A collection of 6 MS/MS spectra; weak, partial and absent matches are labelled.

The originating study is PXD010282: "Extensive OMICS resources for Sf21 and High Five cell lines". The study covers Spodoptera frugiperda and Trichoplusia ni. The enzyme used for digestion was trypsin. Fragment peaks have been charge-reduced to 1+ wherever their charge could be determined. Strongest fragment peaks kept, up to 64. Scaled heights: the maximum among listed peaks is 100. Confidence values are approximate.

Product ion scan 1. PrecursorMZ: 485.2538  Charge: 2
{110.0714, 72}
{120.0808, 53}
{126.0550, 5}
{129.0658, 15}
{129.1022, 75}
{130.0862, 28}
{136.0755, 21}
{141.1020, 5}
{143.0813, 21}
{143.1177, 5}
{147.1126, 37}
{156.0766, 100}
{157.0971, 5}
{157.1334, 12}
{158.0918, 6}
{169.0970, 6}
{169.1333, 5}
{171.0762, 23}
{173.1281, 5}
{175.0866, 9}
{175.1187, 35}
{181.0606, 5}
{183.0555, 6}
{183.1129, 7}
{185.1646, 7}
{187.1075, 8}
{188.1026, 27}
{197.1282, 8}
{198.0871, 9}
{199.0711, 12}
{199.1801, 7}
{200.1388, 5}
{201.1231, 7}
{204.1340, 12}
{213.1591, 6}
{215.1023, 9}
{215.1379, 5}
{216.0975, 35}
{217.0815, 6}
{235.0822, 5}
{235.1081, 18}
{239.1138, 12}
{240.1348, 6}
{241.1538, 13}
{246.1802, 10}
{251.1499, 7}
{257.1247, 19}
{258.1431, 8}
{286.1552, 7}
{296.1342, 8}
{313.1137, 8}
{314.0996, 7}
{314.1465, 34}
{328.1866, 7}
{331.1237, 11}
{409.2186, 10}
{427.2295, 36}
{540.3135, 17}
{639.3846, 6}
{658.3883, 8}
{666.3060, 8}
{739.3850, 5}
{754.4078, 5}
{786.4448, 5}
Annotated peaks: 156.0766 -> y1 +H, 257.1247 -> y2 +T, 314.1465 -> y3 +G, 427.2295 -> y4 +L, 540.3135 -> y5 +I, 639.3846 -> y6 +V, 754.4078 -> y7 +D, 216.0975 -> b2 +NT, 331.1237 -> b3 +D, 239.1138 -> y2-H2O, 296.1342 -> y3-H2O, 409.2186 -> y4-H2O, 198.0871 -> b2-H2O, 199.0711 -> b2-NH3, 313.1137 -> b3-H2O, 314.0996 -> b3-NH3, 188.1026 -> a2, 185.1646 -> int(VI-CO), 187.1075 -> int(DV-CO), 213.1591 -> int(VI), 215.1023 -> int(DV), 217.0815 -> int(TD), 328.1866 -> int(DVI), 110.0714 -> immonium H
Candidate: NTDVILGTH
Match probability: 99%
Other candidates: nothing close

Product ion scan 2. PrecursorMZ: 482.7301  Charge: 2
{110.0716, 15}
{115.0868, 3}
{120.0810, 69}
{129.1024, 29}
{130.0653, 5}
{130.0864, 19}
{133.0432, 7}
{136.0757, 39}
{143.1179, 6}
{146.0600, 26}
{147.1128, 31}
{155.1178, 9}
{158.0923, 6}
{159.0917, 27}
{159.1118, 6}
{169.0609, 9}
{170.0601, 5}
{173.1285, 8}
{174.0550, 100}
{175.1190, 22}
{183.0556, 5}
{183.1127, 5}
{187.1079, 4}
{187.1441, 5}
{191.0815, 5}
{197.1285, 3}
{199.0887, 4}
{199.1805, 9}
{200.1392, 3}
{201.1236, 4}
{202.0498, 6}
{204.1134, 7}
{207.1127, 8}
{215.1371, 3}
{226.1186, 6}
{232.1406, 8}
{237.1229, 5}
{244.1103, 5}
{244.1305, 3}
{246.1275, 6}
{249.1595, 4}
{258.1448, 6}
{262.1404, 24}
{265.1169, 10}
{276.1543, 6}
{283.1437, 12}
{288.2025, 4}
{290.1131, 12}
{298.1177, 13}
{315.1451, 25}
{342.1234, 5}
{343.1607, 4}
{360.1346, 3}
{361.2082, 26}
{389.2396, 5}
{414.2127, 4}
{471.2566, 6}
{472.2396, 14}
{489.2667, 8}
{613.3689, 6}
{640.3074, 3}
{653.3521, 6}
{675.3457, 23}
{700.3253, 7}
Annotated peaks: 147.1128 -> y1 +K, 262.1404 -> y2 +D, 361.2082 -> y3 +V, 489.2667 -> y4 +Q, 675.3457 -> y5 +W, 290.1131 -> b2 +AW(+31.99), 129.1024 -> y1-H2O, 130.0864 -> y1-NH3, 244.1305 -> y2-H2O, 471.2566 -> y4-H2O, 472.2396 -> y4-NH3, 343.1607 -> int(QVD), 414.2127 -> int(WQV), 159.0917 -> immonium W
Candidate: AW(+31.99)WQVDK
Match probability: 90%
Other candidates: nothing close

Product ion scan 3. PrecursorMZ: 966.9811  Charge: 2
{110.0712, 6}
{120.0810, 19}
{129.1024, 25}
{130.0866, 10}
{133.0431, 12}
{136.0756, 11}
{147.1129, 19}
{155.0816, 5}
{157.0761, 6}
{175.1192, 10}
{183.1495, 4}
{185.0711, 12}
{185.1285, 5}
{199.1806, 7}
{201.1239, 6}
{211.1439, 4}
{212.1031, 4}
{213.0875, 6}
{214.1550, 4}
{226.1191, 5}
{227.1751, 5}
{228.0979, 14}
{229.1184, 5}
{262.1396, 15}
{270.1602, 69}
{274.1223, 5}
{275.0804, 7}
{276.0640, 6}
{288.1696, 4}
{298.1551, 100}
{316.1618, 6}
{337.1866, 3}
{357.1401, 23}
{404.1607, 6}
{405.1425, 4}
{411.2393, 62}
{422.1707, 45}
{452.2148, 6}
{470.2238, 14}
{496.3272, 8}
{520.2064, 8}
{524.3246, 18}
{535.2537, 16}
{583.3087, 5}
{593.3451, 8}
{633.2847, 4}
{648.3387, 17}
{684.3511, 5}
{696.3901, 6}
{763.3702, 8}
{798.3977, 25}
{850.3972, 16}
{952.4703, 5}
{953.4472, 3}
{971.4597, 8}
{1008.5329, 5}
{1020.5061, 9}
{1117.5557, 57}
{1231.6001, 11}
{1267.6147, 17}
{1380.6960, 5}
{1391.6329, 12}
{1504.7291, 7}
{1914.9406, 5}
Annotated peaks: 147.1129 -> y1 +K, 262.1396 -> y2 +D, 422.1707 -> y3 +C(+57.02), 535.2537 -> y4 +I, 648.3387 -> y5 +L, 763.3702 -> y6 +D, 850.3972 -> y7 +S, 1020.5061 -> y9 +GL, 1117.5557 -> y10 +P, 1231.6001 -> y11 +N, 1391.6329 -> y12 +C(+57.02), 316.1618 -> b2 +W(+15.99)L, 129.1024 -> y1-H2O, 130.0866 -> y1-NH3, 404.1607 -> y3-H2O, 405.1425 -> y3-NH3, 298.1551 -> b2-H2O, 411.2393 -> b3-H2O, 524.3246 -> b4-H2O, 684.3511 -> b5-H2O, 798.3977 -> b6-H2O, 952.4703 -> b8-H2O, 953.4472 -> b8-NH3, 1267.6147 -> b11-H2O, 1380.6960 -> b12-H2O, 288.1696 -> a2, 155.0816 -> int(PG), 199.1806 -> int(LL-CO), 201.1239 -> int(LS), 212.1031 -> int(NP), 227.1751 -> int(LL), 229.1184 -> int(DL), 274.1223 -> int(LC(+57.02)), 275.0804 -> int(C(+57.02)N), 276.0640 -> int(C(+57.02)D), 470.2238 -> int(PGLSD), 583.3087 -> int(PGLSDL), 133.0431 -> immonium C(cam)
Candidate: W(+15.99)LLLC(+57.02)NPGLSDLIC(+57.02)DK
Match probability: 75%
Other candidates: nothing close

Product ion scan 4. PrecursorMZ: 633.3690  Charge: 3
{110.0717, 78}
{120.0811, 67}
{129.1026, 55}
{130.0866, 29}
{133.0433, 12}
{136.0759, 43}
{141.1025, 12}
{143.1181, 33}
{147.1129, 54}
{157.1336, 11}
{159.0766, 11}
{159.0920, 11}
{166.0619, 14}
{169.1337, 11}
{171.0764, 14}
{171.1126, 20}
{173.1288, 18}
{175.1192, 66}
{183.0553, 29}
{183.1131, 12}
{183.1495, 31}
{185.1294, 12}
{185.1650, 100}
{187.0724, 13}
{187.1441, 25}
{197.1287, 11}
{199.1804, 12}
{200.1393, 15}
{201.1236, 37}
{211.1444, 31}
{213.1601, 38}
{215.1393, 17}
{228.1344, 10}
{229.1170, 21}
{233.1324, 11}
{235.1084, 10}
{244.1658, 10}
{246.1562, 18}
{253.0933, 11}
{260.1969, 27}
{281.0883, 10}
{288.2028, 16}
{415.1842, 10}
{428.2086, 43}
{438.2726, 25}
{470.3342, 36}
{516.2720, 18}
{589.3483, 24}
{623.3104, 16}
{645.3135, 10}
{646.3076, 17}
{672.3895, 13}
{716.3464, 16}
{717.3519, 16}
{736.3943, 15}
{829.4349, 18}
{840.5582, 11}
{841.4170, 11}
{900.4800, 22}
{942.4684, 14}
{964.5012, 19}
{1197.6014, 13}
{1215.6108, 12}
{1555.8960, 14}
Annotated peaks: 147.1129 -> y1 +K, 260.1969 -> y2 +L, 187.1441 -> y3 2+ +L, 470.3342 -> y4 +P, 840.5582 -> y8, 1555.8960 -> y15, 213.1601 -> b2 +VL, 129.1026 -> y1-H2O, 130.0866 -> y1-NH3, 185.1650 -> a2, 228.1344 -> int(GIG), 415.1842 -> int(LEN(+0.98)G), 110.0717 -> immonium H
Candidate: VLEN(+0.98)GIGVHHSGILPLLK picked at isotope +1
Match probability: 80%
Other candidates: nothing close

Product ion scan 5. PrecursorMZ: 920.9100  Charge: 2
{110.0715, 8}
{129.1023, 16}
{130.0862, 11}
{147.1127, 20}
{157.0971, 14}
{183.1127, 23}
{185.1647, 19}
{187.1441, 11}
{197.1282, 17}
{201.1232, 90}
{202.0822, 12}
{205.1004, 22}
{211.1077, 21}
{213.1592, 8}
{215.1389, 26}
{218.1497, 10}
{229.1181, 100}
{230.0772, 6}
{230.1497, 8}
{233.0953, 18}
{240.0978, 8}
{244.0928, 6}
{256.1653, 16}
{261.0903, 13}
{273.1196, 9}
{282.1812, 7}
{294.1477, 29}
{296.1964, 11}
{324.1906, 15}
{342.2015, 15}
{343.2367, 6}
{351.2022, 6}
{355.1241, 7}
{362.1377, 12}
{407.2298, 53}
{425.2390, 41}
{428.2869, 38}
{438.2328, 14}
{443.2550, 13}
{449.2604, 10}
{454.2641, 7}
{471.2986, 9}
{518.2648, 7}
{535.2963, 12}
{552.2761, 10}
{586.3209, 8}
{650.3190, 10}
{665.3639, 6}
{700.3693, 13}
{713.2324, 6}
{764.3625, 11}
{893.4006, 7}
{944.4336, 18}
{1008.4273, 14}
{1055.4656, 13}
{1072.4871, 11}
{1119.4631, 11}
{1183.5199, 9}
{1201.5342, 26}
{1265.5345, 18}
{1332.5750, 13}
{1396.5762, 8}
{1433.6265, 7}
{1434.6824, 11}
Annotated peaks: 147.1127 -> y1 +K, 294.1477 -> y2 +M(+15.99), 407.2298 -> y3 +L, 535.2963 -> y4 +Q, 650.3190 -> y5 +D, 764.3625 -> y6 +N, 893.4006 -> y7 +E, 1008.4273 -> y8 +D, 1265.5345 -> y10 +EQ, 1396.5762 -> y11 +M, 229.1181 -> b2 +EV, 342.2015 -> b3 +I, 443.2550 -> b4 +T, 129.1023 -> y1-H2O, 130.0862 -> y1-NH3, 230.1497 -> y2-CH4SO, 343.2367 -> y3-CH4SO, 518.2648 -> y4-NH3, 586.3209 -> y5-CH4SO, 944.4336 -> y8-CH4SO, 1072.4871 -> y9-CH4SO, 1119.4631 -> y9-NH3, 1201.5342 -> y10-CH4SO, 1332.5750 -> y11-CH4SO, 1433.6265 -> y12-CH4SO, 211.1077 -> b2-H2O, 324.1906 -> b3-H2O, 425.2390 -> b4-H2O, 201.1232 -> a2, 185.1647 -> int(VI-CO), 187.1441 -> int(IT-CO), 197.1282 -> int(IT-H2O), 202.0822 -> int(ND-CO), 205.1004 -> int(TM-CO), 213.1592 -> int(VI), 215.1389 -> int(IT), 230.0772 -> int(ND), 233.0953 -> int(TM), 244.0928 -> int(QD), 261.0903 -> int(ME), 362.1377 -> int(TME)
Candidate: EVITMEQDENDQLM(+15.99)K picked at isotope +2
Match probability: 99%
Other candidates: nothing close

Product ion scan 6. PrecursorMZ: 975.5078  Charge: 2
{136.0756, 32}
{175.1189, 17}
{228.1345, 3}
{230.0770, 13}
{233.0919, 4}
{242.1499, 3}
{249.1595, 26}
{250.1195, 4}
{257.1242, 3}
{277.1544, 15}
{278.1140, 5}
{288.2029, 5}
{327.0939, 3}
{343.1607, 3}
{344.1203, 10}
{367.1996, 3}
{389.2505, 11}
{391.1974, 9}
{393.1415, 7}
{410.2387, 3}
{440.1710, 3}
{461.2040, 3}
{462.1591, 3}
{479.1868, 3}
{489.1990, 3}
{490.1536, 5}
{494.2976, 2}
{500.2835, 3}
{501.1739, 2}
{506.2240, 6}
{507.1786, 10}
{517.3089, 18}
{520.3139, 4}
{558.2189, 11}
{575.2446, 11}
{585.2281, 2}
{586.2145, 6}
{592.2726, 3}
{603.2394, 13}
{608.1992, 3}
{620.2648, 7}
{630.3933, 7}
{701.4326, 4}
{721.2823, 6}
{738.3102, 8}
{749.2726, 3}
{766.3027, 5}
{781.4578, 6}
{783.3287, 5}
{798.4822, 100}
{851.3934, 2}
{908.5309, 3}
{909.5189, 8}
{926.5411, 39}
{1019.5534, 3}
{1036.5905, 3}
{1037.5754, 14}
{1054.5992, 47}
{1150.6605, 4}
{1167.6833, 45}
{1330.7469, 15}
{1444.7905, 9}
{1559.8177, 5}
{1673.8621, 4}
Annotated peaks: 175.1189 -> y1 +R, 288.2029 -> y2 +I, 389.2505 -> y3 +T, 517.3089 -> y4 +Q, 630.3933 -> y5 +I, 701.4326 -> y6 +A, 798.4822 -> y7 +P, 926.5411 -> y8 +Q, 1054.5992 -> y9 +Q, 1167.6833 -> y10 +L, 1330.7469 -> y11 +Y, 1444.7905 -> y12 +N, 1559.8177 -> y13 +D, 1673.8621 -> y14 +N, 277.1544 -> b2 +YL, 391.1974 -> b3 +N, 506.2240 -> b4 +D, 620.2648 -> b5 +N, 783.3287 -> b6 +Y, 500.2835 -> y4-NH3, 781.4578 -> y7-NH3, 908.5309 -> y8-H2O, 909.5189 -> y8-NH3, 1036.5905 -> y9-H2O, 1037.5754 -> y9-NH3, 1150.6605 -> y10-NH3, 489.1990 -> b4-NH3, 603.2394 -> b5-NH3, 766.3027 -> b6-NH3, 249.1595 -> a2, 592.2726 -> a5, 228.1345 -> int(LN), 230.0770 -> int(ND), 242.1499 -> int(LQ), 250.1195 -> int(NY-CO), 257.1242 -> int(QQ), 278.1140 -> int(NY), 343.1607 -> int(LND), 344.1203 -> int(NDN), 393.1415 -> int(DNY), 410.2387 -> int(QPAI), 136.0756 -> immonium Y
Candidate: YLNDNYLQQPAIQTIR
Match probability: 99%
Other candidates: nothing close